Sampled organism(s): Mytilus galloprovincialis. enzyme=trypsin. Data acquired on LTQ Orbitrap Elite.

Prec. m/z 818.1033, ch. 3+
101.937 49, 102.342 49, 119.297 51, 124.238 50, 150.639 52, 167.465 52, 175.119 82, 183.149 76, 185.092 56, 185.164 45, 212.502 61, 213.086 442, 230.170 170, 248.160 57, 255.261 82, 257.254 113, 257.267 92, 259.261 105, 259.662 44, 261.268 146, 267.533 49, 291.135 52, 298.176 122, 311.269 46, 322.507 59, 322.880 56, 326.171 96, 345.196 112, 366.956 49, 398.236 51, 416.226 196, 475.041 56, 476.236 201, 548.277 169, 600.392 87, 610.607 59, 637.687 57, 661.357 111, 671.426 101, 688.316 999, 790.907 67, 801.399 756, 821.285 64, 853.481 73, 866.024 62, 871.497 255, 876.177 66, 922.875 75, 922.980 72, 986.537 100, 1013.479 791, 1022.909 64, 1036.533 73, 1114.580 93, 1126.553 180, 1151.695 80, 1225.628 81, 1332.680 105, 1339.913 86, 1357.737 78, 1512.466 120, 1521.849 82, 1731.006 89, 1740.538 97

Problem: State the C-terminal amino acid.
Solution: It is arginine (R).

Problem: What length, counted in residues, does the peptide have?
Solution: 21 residues.

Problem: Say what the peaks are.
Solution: 688.316 [b4], 1013.479 [b7], 801.399 [b5], 213.086 [int PD], 871.497 [y9], 476.236 [b2], 416.226 [y4-H2O], 1126.553 [b8], 230.170 [cleaved tag], 548.277 [y6], 345.196 [b1], 661.357 [y7], 326.171 [int PDL], 1114.580 [y11], 175.119 [y1], 1225.628 [b9], 853.481 [y9-H2O], 185.092 [int PD-CO]

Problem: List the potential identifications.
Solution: [TMT6plex]-DMPDLPDIVIENPLLGGTASR
Match confidence: 99%

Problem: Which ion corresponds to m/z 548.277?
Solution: The signal at m/z 548.277 corresponds to y6, namely the last 6 residues (GGTASR), charge 1+.

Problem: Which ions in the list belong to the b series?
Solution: b1, b2, b4, b5, b7, b8 and b9.

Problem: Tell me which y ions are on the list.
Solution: y1, y6, y7, y9 and y11.

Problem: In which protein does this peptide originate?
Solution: eIF4G (A0A140D2S1), residues 724 to 744; it is shared, with other genes numbering 1.